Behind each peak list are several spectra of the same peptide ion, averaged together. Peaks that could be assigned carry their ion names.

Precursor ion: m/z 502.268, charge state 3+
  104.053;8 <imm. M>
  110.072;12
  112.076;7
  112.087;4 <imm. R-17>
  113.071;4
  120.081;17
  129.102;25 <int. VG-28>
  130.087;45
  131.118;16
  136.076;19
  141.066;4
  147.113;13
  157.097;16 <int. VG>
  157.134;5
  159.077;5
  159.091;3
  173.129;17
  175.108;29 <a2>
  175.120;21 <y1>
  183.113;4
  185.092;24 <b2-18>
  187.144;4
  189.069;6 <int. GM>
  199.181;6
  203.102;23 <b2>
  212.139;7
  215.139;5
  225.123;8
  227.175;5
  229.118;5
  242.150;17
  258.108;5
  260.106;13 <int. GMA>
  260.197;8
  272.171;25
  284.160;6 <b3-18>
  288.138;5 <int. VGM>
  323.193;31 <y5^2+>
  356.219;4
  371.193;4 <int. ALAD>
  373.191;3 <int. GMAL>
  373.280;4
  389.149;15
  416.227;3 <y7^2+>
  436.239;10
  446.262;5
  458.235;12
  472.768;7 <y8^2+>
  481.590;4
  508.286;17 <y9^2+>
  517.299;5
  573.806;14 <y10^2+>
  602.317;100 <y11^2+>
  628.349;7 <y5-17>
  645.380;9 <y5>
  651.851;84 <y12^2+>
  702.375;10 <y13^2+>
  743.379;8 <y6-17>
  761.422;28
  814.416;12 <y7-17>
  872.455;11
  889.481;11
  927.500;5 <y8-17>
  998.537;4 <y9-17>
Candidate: TTVGMALADSLNRR - 99%
Modifications: none | Chemical formula: C61H109N21O21S | Theoretical neutral mass: 1503.7828 Da | Explained intensity: 57% | Bonds covered: 9 of 13 | Residues whose order the peaks leave open: A8-D9, S10-R13

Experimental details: This one is from Escherichia coli. The method of fragmentation was HCD.